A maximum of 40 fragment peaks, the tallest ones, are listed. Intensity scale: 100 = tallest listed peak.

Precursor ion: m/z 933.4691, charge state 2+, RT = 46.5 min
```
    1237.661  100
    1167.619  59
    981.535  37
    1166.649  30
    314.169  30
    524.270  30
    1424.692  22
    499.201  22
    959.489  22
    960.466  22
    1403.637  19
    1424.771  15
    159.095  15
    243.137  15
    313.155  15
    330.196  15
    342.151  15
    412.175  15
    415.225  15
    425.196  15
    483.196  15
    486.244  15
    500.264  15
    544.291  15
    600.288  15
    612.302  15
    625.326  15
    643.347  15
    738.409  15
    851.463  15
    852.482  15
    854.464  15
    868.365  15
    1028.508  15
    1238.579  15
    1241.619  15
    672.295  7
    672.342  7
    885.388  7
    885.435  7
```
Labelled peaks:
y4	524.270
y5	625.326
y6	738.409
y10	1237.661
b3	314.169
b10	1241.619
b4-H2O	425.196
Peptide matches:
1) EAIEWAWELLTDVYK | strong
Modified residues: none
Calculated monoisotopic mass: 1864.9247 Da
Intensity explained: 28%
Backbone bonds with an ion: 5 of 14
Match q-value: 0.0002
Neutral mass: 1864.924 Da
Residues the ladder does not order: E1-I3, E4-W5, A6-L9, D12-K15

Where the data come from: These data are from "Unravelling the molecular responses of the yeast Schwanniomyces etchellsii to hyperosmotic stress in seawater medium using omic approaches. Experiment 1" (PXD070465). enzyme=trypsin. Instrument = TripleTOF 6600+.